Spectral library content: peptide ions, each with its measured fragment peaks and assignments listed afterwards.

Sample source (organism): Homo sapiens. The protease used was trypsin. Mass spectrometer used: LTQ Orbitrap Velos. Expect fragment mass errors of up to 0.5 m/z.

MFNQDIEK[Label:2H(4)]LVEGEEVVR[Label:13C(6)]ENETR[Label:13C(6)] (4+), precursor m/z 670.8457
251.07 = 44 <a2+>
279.06 = 23 <b2+>
282.15 = 50 <y2+>
285.08 = 20
296.26 = 16
375.28 = 12
408.50 = 15
409.35 = 12
424.29 = 17
425.31 = 12
449.35 = 13
458.32 = 27 <y7++>
484.29 = 23
505.50 = 32
507.83 = 49 <y8++>
519.83 = 42
548.43 = 62
562.46 = 92 <b9++>
572.41 = 83 <y9++>
583.35 = 64
593.65 = 110
601.61 = 82
617.35 = 100
644.73 = 108 <y16+++>
650.25 = 97
653.50 = 92
654.68 = 179
658.61 = 89
659.48 = 206
661.60 = 132
720.74 = 125 <y18+++ or y12-H2O++>
721.44 = 85
728.68 = 99
729.95 = 583 <y12++>
730.95 = 82
772.99 = 304
777.47 = 146
779.52 = 229 <y13++>
798.73 = 110
799.73 = 108
801.45 = 1000 <y20+++>
802.27 = 315
831.64 = 118
847.97 = 102
850.47 = 465 <y21+++ or a7+>
851.15 = 271
898.48 = 46 <y7-NH3+>
900.48 = 57
901.62 = 38
902.64 = 35
960.48 = 23
961.41 = 16
966.73 = 24 <y16++>
1010.44 = 43 <b8+>
1011.46 = 30 <b8+ isotope>
1048.45 = 31
1049.45 = 18
1052.31 = 12
1061.10 = 19
1065.46 = 12
1066.51 = 12
1123.36 = 31
1124.41 = 18
1141.49 = 40
How sure: high

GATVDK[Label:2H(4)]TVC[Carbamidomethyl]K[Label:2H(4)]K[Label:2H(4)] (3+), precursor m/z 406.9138
129.00 = 29 <b2+>
133.06 = 18
137.04 = 12
168.02 = 11
185.13 = 13
201.08 = 14
212.05 = 26 <b3-H2O+>
230.05 = 42 <b3+>
234.17 = 13
248.10 = 10
252.13 = 86
253.12 = 26
256.10 = 15
283.12 = 24 <y2+>
311.03 = 29 <b4-H2O+>
313.31 = 16
322.25 = 23 <y5++>
358.17 = 469
364.11 = 335
388.00 = 157
388.92 = 102
394.90 = 1000
395.63 = 90
400.25 = 435
400.91 = 224 <prec-H2O+++>
445.74 = 224 <y7++>
482.51 = 177
483.44 = 106
484.36 = 127
486.39 = 54 <y8-H2O++>
494.56 = 154
495.38 = 339 <y8++>
534.83 = 72 <b10++>
536.61 = 71
544.48 = 80
545.65 = 705 <y9++>
546.27 = 273
618.27 = 11
How sure: high

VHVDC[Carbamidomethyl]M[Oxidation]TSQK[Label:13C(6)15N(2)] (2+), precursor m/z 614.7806
209.13 = 36 <a2+>
220.10 = 89 <b2-NH3+>
237.13 = 336 <b2+>
238.14 = 28
258.14 = 23
270.16 = 28
275.12 = 36
318.21 = 22 <b3-H2O+>
336.21 = 219 <b3+>
337.27 = 26
357.17 = 25
362.09 = 43
370.22 = 30 <y3+>
380.20 = 76
451.25 = 87 <b4+>
459.28 = 52
461.35 = 50
470.36 = 471
471.31 = 80 <y4+>
488.18 = 75
533.09 = 222
533.84 = 513
561.96 = 303
565.40 = 775 <y9++>
582.83 = 991
596.49 = 309
597.36 = 330
601.89 = 202
605.01 = 1000
605.93 = 710
653.65 = 31
654.39 = 48
660.59 = 29
661.58 = 60
662.89 = 666
663.89 = 127
713.45 = 37
714.36 = 34
722.50 = 69
723.42 = 31
730.61 = 68
731.51 = 267
732.41 = 56
778.32 = 158 <y6+>
798.61 = 39
799.67 = 85
800.47 = 70
829.37 = 70
842.46 = 37
843.60 = 41
859.35 = 33 <b7+>
893.33 = 424 <y7+>
894.32 = 113 <y7+ isotope>
928.39 = 126 <b8-H2O+>
929.36 = 38 <b8-H2O+ isotope>
936.42 = 41
937.49 = 32
939.38 = 128
940.38 = 74
991.44 = 52
992.38 = 841 <y8+>
993.37 = 253 <y8+ isotope>
1074.41 = 59 <b9+>
1075.40 = 40 <b9+ isotope>
How sure: high

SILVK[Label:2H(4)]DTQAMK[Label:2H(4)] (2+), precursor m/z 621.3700
185.12 = 47
201.07 = 79 <b2+>
256.13 = 46
263.15 = 62
269.19 = 73
282.13 = 46 <y2+>
314.18 = 177 <b3+>
327.17 = 65
344.17 = 120
345.18 = 53
351.23 = 50
385.24 = 55 <a4+>
398.22 = 42
405.25 = 42
413.24 = 76 <b4+>
415.32 = 95 <y7++>
464.51 = 139
481.38 = 83 <y4+>
482.30 = 94
490.36 = 199
520.65 = 483
521.41 = 812 <y9++>
522.35 = 140
548.38 = 145
582.33 = 177 <y5+>
593.34 = 206
602.38 = 687
603.33 = 1000
604.33 = 387
606.52 = 166
611.56 = 890
612.44 = 895 <prec-H2O++>
660.42 = 94 <b6+>
696.36 = 51
697.30 = 298 <y6+>
698.28 = 90 <y6+ isotope>
709.39 = 87
710.43 = 43
760.38 = 123
761.42 = 56 <b7+>
780.57 = 78
797.68 = 68
812.38 = 55 <y7-NH3+>
813.34 = 67
828.43 = 138
829.43 = 491 <y7+>
830.45 = 173 <y7+ isotope>
853.57 = 58
908.38 = 48
915.42 = 164
927.46 = 54
928.49 = 240 <y8+>
929.47 = 90 <y8+ isotope>
960.49 = 62 <b9+>
962.45 = 110
963.44 = 74
972.49 = 70
986.50 = 78
987.48 = 54
1040.50 = 48
1041.51 = 145 <y9+>
1042.53 = 59 <y9+ isotope>
1057.44 = 54
1091.50 = 67 <b10+>
How sure: high

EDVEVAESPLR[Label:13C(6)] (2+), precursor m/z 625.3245
228.10 = 75
292.12 = 40
298.15 = 55
326.12 = 79 <b3-H2O+>
329.18 = 50
344.15 = 52 <b3+>
359.27 = 39
373.23 = 56 <y3-H2O+>
391.28 = 130 <y3+>
424.26 = 54
429.39 = 112
431.24 = 80
455.18 = 174 <b4-H2O+>
473.21 = 135 <b4+>
474.23 = 127
478.31 = 511 <y4+>
486.48 = 85
518.27 = 160
526.20 = 94
543.37 = 138
554.25 = 294 <b5-H2O+>
572.31 = 298 <b5+>
606.48 = 230
607.41 = 990 <y5+>
608.41 = 258 <y5+ isotope>
611.81 = 303
615.67 = 1000
616.42 = 609 <prec-H2O++>
617.34 = 150
670.55 = 125
677.37 = 99
678.37 = 760 <y6+>
688.34 = 244
689.39 = 111
697.57 = 114
735.14 = 374
751.41 = 149
754.36 = 145 <b7-H2O+>
772.28 = 187 <b7+>
777.43 = 278 <y7+>
789.54 = 138
801.44 = 133
807.46 = 162
808.48 = 109
853.56 = 133
858.41 = 65
859.42 = 101 <b8+>
864.46 = 111
888.75 = 68
906.46 = 172 <y8+>
920.52 = 82
921.55 = 60
948.49 = 143
949.51 = 88
984.43 = 59
993.47 = 87
998.41 = 45
1005.52 = 53 <y9+>
1021.58 = 280
1022.57 = 171
1048.59 = 51
1062.55 = 65
1063.54 = 45
1094.55 = 41
How sure: high

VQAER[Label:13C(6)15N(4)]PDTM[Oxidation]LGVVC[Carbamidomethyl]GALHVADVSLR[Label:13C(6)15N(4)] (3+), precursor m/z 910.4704
453.77 = 31 <y8++>
480.30 = 35
484.30 = 169 <y4+>
485.28 = 24 <y4+ isotope>
584.34 = 30
599.12 = 34
612.94 = 52
649.45 = 24
654.49 = 49
662.53 = 47
670.35 = 95 <y6+>
671.34 = 28 <y6+ isotope>
698.98 = 28
703.71 = 38
704.41 = 26
745.38 = 35
765.42 = 25
768.48 = 33
769.42 = 98 <y7+>
770.44 = 34 <y7+ isotope>
777.56 = 33
806.42 = 60 <b7+>
833.68 = 32
834.56 = 29
874.36 = 349
875.23 = 237
883.44 = 51
888.46 = 261 <y8-H2O+>
889.39 = 1000 <b8-H2O+>
890.21 = 104 <b8-H2O+ isotope>
892.28 = 49
893.43 = 45
949.65 = 27
962.63 = 43 <y18++>
967.24 = 26
981.10 = 111 <b18++>
982.02 = 49
998.71 = 36
1019.53 = 55 <y9+>
1020.51 = 28 <y9+ isotope>
1030.67 = 83 <b19++>
1031.55 = 47
1066.62 = 37
1072.66 = 63 <y10-H2O+>
1073.61 = 48
1091.72 = 85
1092.59 = 55
1122.71 = 39
1123.72 = 328 <b21++>
1124.57 = 218
1127.65 = 39
1147.57 = 70 <y11+>
1148.53 = 35 <y11+ isotope>
1173.21 = 41 <b22++>
1174.14 = 24
1216.63 = 28
1250.78 = 41
1251.69 = 29
1307.57 = 79 <y12+>
1308.55 = 47 <y12+ isotope>
1323.52 = 32
1406.59 = 30
1407.64 = 24
1422.62 = 26 <b13+>
How sure: high